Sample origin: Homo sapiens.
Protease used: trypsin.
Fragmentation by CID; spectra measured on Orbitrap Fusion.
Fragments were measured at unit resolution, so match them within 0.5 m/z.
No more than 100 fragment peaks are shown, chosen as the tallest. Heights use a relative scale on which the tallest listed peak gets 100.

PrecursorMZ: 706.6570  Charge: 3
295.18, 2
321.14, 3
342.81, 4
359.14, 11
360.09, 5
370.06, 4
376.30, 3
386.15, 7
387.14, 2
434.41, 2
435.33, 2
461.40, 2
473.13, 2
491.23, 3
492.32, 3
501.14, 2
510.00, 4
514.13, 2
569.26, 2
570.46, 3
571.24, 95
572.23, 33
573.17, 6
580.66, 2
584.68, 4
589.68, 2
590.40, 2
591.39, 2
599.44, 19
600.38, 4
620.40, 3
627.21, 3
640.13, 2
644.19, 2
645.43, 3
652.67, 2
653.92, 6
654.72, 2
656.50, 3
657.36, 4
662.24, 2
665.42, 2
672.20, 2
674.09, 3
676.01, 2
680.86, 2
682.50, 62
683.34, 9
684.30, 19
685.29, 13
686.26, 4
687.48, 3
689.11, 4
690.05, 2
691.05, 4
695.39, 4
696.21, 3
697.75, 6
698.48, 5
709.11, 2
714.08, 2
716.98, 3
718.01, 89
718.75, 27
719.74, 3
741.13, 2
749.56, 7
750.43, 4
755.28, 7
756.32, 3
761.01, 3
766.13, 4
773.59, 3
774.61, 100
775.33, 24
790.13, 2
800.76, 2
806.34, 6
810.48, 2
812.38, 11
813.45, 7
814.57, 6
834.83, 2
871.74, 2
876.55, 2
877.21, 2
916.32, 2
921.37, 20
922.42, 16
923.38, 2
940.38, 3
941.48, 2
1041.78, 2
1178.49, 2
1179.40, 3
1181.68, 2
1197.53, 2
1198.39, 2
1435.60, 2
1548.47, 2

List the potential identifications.
(tmt)-FDGPC(cam)DPC(cam)QGALPDPSR (confident, 99%)

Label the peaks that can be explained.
{"359.14": "y3", "492.32": "b2", "571.24": "y5", "572.23": "y5 isotope", "589.68": "b8^2", "599.44": "y11^2", "653.92": "b9^2", "682.50": "b10^2", "684.30": "y6", "718.01": "b11^2", "755.28": "y7", "756.32": "y7 isotope", "774.61": "b12^2", "806.34": "b5", "812.38": "y8", "813.45": "y8 isotope", "921.37": "b6", "940.38": "y9", "1178.49": "b8", "1197.53": "y11"}

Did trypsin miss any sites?
There are none.

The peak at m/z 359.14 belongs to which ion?
The peak at m/z 359.14 comes from y3, that is, the last 3 residues (PSR), charge 1+.

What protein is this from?
Agrin (AGRN, O00468), residues 313 to 329.